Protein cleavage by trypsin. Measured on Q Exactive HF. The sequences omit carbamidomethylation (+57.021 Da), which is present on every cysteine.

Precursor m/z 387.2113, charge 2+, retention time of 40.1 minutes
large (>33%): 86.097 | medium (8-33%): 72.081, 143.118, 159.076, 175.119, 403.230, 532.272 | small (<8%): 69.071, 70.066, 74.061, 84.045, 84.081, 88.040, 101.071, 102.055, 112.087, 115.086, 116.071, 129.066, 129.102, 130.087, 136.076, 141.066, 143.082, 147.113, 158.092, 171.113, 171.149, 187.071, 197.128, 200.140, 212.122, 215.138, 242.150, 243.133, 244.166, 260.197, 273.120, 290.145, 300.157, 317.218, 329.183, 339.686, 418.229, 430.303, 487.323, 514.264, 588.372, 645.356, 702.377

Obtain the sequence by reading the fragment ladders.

At charge 2+, a precursor m/z of 387.2113 gives a neutral mass of 772.408 Da.

y ladder as read from the C-terminus, with water plus a proton (19.018) as the base:
y1 175.119: +156.101 = R
y2 290.145: +115.026 = a gap consistent with D
y3 403.230: +113.085 = L/I
y4 532.272: +129.042 = E
y5 645.356: +113.084 = L/I
y6 702.377: +57.021 = G
How far from the last y ion to MH+? 71.04 = A

b ions in order from the N-terminus, measured from a proton (1.007):
b? 129.066: +128.059 = a gap that could be Q, or A + G
b? 242.150: +113.084 = L/I

Putting the steps together: AGLEL(115.026 Da)R. This is not a full sequence. Mass does not tell L from I, so L stands for either.

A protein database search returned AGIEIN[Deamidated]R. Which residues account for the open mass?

115.026 = N[Deamidated] (calculated 115.027)
Its calculated mass is 772.408 Da, and the precursor gives 772.408.

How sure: 99%
Fragment annotation: 175.12 = y1, 290.15 = y2, 403.23 = y3, 532.27 = y4, 645.36 = y5, 702.38 = y6, 129.07 = b2, 242.15 = b3, 158.09 = y1-NH3, 273.12 = y2-NH3, 514.26 = y4-H2O, 101.07 = a2, 143.12 = internal-GI-CO, 171.11 = internal-GI, 215.14 = internal-IE-CO, 243.13 = internal-IE, 300.16 = internal-GIE, 84.05 = imm E-H2O, 86.10 = imm L/I, 102.06 = imm E, 112.09 = imm R-NH3